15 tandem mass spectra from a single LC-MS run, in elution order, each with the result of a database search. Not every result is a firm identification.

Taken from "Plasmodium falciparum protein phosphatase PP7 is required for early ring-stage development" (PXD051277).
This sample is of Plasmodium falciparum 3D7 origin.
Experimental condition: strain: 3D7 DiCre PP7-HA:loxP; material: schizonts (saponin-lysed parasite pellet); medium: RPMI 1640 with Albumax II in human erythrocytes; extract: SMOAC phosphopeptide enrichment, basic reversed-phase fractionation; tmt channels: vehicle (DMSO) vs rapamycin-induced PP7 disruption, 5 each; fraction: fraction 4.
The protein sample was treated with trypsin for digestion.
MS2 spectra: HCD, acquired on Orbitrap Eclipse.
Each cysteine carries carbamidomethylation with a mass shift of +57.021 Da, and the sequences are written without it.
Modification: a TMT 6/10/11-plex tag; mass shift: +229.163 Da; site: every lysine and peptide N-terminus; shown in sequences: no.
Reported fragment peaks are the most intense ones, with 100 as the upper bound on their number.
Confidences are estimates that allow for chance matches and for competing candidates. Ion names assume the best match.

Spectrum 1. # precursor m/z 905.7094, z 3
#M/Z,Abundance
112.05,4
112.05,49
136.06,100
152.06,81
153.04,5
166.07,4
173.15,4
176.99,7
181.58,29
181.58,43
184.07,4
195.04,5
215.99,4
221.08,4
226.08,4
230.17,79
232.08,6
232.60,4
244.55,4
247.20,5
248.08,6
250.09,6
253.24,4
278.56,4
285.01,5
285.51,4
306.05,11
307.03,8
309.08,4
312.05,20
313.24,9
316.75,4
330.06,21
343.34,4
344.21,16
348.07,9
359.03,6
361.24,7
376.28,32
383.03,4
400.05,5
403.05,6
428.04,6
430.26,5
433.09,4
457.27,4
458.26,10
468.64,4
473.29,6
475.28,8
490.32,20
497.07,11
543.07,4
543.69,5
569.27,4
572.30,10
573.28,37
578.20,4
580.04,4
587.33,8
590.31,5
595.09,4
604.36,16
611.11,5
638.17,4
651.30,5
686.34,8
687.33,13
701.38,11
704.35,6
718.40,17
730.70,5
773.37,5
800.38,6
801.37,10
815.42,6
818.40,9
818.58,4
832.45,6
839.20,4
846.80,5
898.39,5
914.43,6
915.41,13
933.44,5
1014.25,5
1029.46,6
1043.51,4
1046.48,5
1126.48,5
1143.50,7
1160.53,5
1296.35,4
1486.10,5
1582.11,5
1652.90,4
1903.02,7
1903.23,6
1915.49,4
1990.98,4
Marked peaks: none made
Sequences that fit: no peptide assigned
Observed mass: 2714.106 Da

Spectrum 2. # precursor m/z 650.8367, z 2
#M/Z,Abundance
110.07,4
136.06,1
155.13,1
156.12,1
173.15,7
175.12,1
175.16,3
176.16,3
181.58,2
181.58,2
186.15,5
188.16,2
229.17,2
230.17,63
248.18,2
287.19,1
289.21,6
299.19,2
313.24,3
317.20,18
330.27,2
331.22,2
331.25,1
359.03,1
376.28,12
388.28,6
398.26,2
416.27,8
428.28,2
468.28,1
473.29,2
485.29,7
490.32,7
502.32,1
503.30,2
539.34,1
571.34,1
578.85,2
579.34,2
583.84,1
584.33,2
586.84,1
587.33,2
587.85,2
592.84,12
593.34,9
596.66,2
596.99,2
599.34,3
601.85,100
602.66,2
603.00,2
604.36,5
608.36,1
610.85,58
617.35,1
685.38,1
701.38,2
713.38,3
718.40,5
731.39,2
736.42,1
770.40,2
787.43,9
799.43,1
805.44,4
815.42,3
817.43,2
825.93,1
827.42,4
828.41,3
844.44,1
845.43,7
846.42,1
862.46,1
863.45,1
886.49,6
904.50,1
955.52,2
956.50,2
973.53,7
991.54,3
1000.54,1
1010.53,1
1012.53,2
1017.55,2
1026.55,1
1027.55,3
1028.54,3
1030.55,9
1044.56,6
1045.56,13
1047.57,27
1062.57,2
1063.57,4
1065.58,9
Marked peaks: 230.17 cleaved tag, 289.21 a1, 317.20 b1, 376.28 y1, 388.28 a2, 398.26 b2-H2O, 416.27 b2, 473.29 y2-NH3, 485.29 b3-H3PO4, 490.32 y2, 587.33 y3-NH3, 599.34 b4-H3PO4, 601.85 p-H3PO4++, 604.36 y3, 701.38 y4-NH3, 713.38 b5-H3PO4, 718.40 y4, 787.43 y5-H3PO4, 827.42 b6-H3PO4, 886.49 y6-H3PO4
Sequences that fit: {"SVS[Phospho]NNNK": "95%"}
PTMs: phosphorylation on S3; Molecular formula: C45[13C]8H92N13[15N]2O20P; Monoisotopic mass: 1299.6590 Da; Mass error: -0.1 ppm; Observed mass: 1299.659 Da

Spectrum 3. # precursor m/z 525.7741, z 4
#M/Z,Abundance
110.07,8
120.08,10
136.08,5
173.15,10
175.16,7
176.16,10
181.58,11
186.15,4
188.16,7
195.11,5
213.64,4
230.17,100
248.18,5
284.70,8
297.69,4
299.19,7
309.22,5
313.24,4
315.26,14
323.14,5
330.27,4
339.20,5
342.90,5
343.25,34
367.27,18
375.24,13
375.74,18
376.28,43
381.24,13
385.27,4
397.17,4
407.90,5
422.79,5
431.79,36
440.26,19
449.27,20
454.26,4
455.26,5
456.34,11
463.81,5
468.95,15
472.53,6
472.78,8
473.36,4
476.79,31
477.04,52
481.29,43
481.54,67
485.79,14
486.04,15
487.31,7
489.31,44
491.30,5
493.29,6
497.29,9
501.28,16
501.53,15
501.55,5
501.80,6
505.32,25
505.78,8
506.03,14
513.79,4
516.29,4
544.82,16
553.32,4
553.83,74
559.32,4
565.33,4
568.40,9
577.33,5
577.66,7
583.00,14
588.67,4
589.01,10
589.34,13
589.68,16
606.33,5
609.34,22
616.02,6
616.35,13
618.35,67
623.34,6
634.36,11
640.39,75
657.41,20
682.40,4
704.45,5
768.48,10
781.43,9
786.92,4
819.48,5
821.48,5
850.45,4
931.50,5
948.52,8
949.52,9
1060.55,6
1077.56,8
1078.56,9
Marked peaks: none made
Sequences that fit: unknown
Observed mass: 2099.067 Da

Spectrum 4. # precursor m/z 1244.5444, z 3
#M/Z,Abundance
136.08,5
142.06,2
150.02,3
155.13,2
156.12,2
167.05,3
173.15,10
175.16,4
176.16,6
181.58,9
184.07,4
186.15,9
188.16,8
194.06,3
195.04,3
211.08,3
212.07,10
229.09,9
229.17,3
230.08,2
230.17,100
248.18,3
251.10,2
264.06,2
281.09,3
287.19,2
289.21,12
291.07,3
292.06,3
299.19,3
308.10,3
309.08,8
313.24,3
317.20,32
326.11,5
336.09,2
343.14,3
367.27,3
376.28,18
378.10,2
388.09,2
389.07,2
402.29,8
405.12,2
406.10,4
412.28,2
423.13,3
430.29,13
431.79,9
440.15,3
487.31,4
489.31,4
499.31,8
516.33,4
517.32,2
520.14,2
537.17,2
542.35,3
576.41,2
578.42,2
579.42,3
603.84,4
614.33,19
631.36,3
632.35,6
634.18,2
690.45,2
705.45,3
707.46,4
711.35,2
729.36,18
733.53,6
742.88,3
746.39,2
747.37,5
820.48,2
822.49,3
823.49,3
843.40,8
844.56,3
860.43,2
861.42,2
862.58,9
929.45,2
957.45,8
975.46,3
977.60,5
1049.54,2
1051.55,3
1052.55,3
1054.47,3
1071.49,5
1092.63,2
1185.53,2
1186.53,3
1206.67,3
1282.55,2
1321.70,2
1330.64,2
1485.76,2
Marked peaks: 136.08 immonium Y, 230.17 cleaved tag, 376.28 y1, 431.79 y3++, 487.31 y2-H2O, 489.31 y4++, 844.56 y3-H2O, 862.58 y3, 977.60 y4, 1092.63 y5
Sequences that fit: {"NNKCVNY[Phospho]NDY[Phospho]NNDDYDDDKEK": "40%", "NNKCVNY[Phospho]NDYNNDDY[Phospho]DDDKEK": "10%", "NNKCVNYNDY[Phospho]NNDDY[Phospho]DDDKEK": "10%"}
The fragments leave the site open.
Observed mass: 3730.611 Da

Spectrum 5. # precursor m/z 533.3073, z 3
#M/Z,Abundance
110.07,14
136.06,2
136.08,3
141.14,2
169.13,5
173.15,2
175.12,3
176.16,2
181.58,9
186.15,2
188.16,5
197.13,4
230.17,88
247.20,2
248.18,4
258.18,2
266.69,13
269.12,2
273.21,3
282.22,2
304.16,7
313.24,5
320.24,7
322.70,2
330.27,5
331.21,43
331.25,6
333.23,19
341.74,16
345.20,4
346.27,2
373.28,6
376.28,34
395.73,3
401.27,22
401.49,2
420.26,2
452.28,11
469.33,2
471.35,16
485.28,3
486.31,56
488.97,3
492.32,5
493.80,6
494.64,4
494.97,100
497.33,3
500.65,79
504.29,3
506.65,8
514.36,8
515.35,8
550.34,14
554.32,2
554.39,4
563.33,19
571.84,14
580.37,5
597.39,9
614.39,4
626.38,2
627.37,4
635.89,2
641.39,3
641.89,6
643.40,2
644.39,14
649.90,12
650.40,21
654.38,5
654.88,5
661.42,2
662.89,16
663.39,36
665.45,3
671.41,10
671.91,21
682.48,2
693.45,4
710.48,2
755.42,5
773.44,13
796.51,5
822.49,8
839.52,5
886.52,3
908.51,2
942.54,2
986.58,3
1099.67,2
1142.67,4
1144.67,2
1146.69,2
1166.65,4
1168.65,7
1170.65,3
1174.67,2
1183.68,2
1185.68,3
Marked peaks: none made
Sequences that fit: no peptide assigned
Observed mass: 1596.900 Da

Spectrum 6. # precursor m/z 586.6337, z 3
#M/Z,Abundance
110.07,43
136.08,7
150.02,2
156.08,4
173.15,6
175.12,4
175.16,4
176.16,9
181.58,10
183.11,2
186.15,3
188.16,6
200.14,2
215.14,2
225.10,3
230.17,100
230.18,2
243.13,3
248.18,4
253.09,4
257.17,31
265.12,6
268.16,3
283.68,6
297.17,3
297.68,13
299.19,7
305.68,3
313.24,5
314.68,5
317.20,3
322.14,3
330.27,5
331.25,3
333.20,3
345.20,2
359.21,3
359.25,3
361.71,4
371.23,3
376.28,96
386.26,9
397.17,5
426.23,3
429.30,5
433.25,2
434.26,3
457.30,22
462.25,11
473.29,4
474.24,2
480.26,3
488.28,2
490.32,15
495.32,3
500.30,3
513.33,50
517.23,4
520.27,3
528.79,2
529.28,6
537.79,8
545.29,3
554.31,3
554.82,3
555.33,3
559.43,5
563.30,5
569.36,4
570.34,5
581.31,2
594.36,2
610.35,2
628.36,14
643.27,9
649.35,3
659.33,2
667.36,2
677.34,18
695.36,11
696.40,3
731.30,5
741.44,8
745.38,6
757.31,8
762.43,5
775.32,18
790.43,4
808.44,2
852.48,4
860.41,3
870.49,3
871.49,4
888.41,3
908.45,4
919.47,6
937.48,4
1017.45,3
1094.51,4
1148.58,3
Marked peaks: none made
Sequences that fit: none found
Observed mass: 1756.879 Da

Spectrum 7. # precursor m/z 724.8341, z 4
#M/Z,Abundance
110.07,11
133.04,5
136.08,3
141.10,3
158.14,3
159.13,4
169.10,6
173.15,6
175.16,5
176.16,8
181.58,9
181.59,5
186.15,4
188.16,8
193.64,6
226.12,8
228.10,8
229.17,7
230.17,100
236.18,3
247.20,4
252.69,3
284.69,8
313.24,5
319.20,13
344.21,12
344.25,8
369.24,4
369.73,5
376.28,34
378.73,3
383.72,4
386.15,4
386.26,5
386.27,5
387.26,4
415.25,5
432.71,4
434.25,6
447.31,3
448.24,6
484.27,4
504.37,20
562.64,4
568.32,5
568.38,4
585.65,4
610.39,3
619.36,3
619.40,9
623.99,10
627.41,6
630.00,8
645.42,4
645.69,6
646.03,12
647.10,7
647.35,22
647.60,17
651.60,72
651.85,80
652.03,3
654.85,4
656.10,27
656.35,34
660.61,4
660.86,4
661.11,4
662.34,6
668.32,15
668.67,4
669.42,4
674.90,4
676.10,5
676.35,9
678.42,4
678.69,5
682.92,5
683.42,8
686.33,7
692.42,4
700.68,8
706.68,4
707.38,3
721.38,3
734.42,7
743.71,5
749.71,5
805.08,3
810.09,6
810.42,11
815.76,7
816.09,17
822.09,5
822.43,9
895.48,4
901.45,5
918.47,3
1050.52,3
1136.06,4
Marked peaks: none made
Sequences that fit: unassigned
Observed mass: 2895.307 Da

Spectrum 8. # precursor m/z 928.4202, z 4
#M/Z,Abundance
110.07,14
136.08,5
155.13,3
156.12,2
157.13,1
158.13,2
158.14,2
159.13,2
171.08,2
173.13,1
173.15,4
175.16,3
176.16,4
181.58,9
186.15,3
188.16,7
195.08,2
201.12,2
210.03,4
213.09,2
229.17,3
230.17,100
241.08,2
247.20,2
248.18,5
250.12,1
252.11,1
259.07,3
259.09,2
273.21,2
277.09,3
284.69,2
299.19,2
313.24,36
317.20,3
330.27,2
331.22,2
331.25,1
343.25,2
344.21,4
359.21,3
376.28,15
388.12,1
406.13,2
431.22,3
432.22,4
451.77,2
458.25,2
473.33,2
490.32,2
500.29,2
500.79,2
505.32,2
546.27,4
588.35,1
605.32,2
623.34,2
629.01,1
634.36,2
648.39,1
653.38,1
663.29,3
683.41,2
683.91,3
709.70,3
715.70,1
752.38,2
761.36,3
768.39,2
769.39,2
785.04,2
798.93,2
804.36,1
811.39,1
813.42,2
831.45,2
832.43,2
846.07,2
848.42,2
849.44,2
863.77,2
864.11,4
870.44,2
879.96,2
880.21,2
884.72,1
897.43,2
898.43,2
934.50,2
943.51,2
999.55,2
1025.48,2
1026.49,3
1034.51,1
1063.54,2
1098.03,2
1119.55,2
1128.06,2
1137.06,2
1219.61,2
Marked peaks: none made
Sequences that fit: no reliable match
Observed mass: 3709.652 Da

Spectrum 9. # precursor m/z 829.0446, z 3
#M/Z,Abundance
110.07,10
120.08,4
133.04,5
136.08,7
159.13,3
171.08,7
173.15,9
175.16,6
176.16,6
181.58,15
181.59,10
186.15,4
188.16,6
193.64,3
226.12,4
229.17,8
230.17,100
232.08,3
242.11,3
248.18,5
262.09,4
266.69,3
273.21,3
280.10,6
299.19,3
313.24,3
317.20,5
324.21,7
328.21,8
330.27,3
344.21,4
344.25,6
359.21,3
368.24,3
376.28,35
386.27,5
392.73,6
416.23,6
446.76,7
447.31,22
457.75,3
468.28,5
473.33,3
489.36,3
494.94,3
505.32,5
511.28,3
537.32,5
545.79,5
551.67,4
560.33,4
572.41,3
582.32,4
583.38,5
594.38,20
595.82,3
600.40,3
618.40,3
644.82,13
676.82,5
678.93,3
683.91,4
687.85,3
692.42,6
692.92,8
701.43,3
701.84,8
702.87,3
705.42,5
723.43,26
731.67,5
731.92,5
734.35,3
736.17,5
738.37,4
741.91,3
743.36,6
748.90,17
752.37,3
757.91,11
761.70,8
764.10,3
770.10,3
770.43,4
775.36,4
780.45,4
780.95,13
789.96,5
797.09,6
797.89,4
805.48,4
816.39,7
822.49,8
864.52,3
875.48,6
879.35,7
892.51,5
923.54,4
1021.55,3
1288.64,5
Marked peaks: none made
Sequences that fit: no confident match
Observed mass: 2484.112 Da

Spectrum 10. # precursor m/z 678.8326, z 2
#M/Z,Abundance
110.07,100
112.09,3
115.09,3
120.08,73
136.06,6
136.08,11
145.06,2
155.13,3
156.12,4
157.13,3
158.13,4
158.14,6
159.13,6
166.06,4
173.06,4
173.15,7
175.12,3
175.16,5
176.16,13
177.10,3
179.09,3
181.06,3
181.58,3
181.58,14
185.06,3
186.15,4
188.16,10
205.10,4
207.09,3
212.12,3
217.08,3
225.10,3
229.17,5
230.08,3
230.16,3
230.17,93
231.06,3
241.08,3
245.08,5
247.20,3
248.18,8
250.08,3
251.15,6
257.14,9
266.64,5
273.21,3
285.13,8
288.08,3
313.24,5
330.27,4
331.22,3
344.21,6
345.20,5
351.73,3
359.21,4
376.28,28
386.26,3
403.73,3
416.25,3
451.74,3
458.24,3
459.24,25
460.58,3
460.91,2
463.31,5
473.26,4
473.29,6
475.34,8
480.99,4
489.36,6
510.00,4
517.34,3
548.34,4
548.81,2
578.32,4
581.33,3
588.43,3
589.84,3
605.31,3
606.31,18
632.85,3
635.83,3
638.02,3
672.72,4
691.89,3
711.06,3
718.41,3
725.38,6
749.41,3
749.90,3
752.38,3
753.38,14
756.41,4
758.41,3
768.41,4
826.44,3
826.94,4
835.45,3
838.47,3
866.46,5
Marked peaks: none made
Sequences that fit: none found
Observed mass: 1355.651 Da

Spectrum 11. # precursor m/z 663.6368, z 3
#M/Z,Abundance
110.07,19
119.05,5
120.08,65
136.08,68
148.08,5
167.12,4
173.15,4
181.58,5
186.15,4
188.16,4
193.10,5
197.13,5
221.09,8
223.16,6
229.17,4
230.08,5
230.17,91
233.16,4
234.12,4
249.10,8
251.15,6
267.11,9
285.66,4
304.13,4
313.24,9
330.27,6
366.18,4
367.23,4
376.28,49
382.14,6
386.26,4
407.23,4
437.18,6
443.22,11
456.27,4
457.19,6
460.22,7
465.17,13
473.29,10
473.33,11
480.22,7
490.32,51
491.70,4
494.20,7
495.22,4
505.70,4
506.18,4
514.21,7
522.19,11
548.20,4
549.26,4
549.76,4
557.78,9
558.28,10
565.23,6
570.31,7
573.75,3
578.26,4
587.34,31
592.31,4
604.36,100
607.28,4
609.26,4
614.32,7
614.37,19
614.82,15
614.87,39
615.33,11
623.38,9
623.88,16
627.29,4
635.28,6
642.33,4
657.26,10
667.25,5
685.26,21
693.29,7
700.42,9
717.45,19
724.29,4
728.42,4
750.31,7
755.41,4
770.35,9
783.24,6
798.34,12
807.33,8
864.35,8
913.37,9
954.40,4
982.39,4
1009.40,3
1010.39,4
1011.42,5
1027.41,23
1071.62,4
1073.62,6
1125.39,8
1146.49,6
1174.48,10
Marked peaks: none made
Sequences that fit: no reliable match
Observed mass: 1987.889 Da

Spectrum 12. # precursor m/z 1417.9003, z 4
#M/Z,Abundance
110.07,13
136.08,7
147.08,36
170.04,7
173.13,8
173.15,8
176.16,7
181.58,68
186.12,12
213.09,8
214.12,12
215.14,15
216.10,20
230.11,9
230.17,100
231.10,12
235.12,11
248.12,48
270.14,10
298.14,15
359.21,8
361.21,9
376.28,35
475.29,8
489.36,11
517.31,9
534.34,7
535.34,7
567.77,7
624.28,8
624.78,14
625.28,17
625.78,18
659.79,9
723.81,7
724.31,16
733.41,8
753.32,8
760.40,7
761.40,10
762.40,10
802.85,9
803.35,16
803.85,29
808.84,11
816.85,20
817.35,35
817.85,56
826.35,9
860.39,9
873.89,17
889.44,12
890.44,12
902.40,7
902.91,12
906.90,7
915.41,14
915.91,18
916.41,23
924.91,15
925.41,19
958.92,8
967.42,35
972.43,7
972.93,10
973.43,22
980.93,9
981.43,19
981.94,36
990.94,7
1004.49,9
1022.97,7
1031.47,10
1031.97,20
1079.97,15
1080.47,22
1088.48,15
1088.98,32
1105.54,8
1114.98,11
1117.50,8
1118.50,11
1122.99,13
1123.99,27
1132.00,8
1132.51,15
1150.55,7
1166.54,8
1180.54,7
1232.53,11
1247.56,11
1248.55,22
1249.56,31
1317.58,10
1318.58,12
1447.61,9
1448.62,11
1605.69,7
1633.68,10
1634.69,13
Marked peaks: none made
Sequences that fit: unidentified
Observed mass: 5667.572 Da

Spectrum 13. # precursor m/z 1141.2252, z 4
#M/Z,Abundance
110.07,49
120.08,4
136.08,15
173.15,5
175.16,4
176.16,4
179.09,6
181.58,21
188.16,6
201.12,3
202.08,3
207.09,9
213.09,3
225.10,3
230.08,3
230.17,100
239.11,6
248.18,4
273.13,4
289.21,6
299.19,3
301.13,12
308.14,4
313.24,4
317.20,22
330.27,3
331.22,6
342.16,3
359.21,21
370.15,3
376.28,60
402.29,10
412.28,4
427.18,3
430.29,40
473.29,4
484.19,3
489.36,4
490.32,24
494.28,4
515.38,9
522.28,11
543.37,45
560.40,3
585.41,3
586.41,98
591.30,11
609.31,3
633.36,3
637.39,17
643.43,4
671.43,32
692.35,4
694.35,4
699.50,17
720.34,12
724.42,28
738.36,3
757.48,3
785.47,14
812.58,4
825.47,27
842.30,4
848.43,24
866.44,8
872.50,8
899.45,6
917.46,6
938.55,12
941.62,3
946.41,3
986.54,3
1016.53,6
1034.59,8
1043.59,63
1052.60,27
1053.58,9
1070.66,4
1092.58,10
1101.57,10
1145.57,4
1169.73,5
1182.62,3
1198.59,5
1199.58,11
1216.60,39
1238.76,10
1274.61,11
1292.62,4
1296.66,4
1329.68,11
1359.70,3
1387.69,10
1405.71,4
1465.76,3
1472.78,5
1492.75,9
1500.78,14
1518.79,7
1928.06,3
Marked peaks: none made
Sequences that fit: no reliable match
Observed mass: 4560.872 Da

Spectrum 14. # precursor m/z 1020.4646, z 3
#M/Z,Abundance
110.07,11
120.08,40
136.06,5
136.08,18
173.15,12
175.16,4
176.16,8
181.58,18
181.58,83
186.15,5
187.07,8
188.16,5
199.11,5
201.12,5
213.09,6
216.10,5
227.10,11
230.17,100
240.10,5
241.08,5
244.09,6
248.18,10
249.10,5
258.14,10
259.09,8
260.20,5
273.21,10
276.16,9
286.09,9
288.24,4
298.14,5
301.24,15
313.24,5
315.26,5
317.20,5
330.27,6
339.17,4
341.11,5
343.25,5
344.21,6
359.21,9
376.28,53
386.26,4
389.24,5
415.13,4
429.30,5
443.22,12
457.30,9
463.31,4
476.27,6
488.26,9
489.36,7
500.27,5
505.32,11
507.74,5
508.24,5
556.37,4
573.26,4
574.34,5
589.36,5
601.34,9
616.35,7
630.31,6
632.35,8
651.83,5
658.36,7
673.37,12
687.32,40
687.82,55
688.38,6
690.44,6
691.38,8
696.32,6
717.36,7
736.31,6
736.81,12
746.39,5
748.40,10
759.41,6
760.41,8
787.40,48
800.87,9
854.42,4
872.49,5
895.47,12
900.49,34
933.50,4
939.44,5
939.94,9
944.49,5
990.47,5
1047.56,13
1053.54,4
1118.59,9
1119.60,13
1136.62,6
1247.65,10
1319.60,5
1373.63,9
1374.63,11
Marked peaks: none made
Sequences that fit: unassigned
Observed mass: 3058.372 Da

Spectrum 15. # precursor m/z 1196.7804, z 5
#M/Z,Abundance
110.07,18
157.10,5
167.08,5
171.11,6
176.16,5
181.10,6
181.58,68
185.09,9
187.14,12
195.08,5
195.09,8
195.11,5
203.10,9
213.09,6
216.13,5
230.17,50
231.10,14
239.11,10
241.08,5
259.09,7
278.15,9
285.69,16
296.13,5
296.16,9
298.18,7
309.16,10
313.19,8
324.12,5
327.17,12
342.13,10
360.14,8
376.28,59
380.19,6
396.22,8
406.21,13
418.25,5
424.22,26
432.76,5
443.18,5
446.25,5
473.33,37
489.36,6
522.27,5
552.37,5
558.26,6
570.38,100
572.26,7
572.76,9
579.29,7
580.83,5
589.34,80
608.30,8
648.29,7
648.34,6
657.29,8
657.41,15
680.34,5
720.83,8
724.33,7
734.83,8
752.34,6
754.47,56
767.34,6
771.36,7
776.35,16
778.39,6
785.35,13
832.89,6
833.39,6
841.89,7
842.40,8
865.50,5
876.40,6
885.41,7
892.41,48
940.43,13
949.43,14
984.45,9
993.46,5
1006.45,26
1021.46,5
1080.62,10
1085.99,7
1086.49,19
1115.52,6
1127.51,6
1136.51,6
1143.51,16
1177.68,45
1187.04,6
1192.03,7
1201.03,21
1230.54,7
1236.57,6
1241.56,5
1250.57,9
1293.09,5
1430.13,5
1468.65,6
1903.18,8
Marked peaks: none made
Sequences that fit: no confident match
Observed mass: 5978.866 Da